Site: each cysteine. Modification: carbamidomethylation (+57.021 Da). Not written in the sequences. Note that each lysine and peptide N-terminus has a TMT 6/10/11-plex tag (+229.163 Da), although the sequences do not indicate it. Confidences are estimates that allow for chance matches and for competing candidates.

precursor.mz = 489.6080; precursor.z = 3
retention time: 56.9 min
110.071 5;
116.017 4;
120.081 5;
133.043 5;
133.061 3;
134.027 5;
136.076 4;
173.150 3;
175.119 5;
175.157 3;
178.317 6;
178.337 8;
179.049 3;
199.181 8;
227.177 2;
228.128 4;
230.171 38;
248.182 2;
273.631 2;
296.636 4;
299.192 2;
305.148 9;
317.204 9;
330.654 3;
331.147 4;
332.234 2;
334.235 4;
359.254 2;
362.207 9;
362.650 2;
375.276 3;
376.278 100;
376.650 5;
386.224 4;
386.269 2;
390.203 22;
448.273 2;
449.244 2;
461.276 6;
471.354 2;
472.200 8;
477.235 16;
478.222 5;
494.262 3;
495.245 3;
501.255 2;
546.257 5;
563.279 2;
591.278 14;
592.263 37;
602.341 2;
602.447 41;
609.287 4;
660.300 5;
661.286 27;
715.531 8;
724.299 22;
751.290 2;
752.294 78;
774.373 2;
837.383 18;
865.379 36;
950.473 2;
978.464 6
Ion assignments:
* 376.278 = y1 +K
* 602.447 = y3 +LL
* 715.531 = y4 +L
* 317.204 = b1 +S
* 477.235 = b2 +C
* 592.263 = b3 +N[+0.9840]
* 752.294 = b4 +C
* 865.379 = b5 +L
* 978.464 = b6 +L
* 359.254 = y1-NH3
* 471.354 = y2-H2O
* 449.244 = a2
* 724.299 = a4
* 837.383 = a5
* 950.473 = a6
* 199.181 = int(LL-CO)
* 227.177 = int(LL)
* 133.043 = immonium C(cam)
* 230.171 = cleaved tag
Putative peptide: SCN[+0.9840]CLLLK (confidence 0.99)
Modified residues: deamidation on N3
Molecular formula: C57[13C]8H113N13[15N]2O18S2
Theoretical neutral mass: 1465.8039 Da
Backbone bonds with an ion: 7 of 7
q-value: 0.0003
Taxon: Homo sapiens

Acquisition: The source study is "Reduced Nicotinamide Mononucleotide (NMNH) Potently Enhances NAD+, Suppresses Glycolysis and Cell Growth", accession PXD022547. Organism(s): Homo sapiens. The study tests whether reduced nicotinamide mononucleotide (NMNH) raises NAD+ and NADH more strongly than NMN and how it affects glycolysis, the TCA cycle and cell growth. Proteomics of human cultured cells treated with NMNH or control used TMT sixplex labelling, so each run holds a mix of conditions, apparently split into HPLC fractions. Digested with trypsin. Mass spectrometer Orbitrap Fusion Lumos, fragmentation HCD.